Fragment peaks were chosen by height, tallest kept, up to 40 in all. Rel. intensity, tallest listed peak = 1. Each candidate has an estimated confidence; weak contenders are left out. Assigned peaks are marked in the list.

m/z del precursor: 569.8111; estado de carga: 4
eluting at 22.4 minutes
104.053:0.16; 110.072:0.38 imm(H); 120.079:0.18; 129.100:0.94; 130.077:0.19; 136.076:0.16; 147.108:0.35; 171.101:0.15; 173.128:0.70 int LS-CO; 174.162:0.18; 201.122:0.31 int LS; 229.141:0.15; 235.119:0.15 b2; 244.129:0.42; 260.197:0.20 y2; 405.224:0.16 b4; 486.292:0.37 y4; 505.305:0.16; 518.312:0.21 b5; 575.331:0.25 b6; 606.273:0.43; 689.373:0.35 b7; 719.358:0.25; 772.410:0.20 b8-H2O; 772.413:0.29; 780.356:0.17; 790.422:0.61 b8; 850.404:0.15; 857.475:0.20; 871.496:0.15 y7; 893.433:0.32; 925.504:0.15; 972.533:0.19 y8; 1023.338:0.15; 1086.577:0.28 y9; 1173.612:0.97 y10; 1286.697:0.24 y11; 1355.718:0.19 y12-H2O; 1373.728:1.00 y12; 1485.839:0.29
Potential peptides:
1. HPVALGNTLSISNTQEKPELK (0.99)
Mods: none | Theoretical neutral mass: 2275.2172 Da | Precursor mass error: -0.8 ppm | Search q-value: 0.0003 | Neutral mass: 2275.215 Da | Stretches of unproven order: H1-P2, V3-A4, Q15-K17, P18-E19, L20-K21

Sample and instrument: The protease used was trypsin.